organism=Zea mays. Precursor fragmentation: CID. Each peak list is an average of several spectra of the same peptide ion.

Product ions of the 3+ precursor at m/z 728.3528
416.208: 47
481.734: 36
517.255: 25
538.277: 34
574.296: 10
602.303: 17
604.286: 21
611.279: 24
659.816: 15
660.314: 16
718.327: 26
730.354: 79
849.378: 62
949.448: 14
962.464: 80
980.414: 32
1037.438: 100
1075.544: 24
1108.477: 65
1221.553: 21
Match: YNC(+57.02)KPSVIIAGDFNSTPGDK [confident]
Modifications: carbamidomethylation on C3 | Molecular formula: C95H147N25O32S | Matched intensity: 86% | Cleavages seen: 10 of 19 | Stretches of unproven order: Y1-V7, P17-K20
Matched peaks:
416.21 → y4
481.73 → b8^2+
517.26 → y5
538.28 → b9^2+
602.30 → b11^2+
604.29 → y6
611.28 → y12^2+
659.82 → b12^2+
660.31 → b12^2+ isotope
718.33 → y7
849.38 → b7
962.46 → b8
980.41 → y9
1037.44 → y10
1075.54 → b9
1108.48 → y11
1221.55 → y12